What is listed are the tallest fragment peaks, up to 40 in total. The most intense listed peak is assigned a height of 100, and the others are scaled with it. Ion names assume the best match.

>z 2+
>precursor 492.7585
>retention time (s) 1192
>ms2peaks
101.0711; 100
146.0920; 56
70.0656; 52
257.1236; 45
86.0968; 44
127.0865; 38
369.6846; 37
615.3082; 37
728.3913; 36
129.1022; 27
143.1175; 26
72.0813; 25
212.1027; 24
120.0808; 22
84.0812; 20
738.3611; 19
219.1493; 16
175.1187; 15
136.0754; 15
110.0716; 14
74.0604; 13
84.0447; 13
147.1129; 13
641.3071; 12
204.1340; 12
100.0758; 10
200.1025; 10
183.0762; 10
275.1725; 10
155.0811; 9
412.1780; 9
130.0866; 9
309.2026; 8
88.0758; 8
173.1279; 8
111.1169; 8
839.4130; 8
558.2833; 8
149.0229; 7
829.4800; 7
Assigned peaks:
mz,ion
147.1129,y1
204.1340,y2
275.1725,y3
558.2833,y6
615.3082,y7
728.3913,y8
257.1236,b2
129.1022,y1-H2O
130.0866,y1-NH3
101.0711,a1
127.0865,internal GP-CO
155.0811,internal GP
212.1027,internal GGP
70.0656,imm P
84.0447,imm E-H2O
84.0812,imm K-NH3
86.0968,imm L/I
Proposed peptide: (cam)-AQIGGPEAGK
Match confidence: 0.75
Neutral mass: 983.502 Da

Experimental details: Digested with trypsin. Ion dissociation was performed by HCD.